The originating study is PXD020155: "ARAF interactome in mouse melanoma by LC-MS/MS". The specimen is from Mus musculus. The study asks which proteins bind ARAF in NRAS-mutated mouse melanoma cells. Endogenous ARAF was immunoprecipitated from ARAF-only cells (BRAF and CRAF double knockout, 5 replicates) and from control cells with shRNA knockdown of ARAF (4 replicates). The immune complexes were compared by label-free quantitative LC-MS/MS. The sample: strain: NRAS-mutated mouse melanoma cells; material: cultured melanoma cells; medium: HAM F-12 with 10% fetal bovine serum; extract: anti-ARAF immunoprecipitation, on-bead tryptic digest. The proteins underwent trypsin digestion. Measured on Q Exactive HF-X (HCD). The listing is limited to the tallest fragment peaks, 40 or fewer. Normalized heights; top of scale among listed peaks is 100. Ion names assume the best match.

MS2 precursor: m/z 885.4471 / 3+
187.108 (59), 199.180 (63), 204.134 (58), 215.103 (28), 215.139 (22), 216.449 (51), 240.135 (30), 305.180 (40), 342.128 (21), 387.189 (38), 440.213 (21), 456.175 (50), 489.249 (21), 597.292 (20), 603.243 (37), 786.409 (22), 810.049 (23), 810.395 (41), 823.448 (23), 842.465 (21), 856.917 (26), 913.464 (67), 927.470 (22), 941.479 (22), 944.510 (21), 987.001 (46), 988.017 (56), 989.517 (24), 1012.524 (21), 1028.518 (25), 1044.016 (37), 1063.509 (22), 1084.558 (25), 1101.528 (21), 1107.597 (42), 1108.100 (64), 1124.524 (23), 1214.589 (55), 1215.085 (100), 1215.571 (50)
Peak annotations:
187.108 y2-NH3
199.180 a2
204.134 y2
240.135 int(PAA)
305.180 y3
342.128 int(PED)
456.175 y4
603.243 y5
913.464 b17²⁺
1044.016 y19²⁺
1101.528 y20²⁺
1214.589 y22²⁺
1215.085 y22²⁺ isotope
Possible sequences:
1. LIPEDGPAAHSPEQVQRLIFC[+47.9847]TGK | 0.40
Observed mass: 2653.319 Da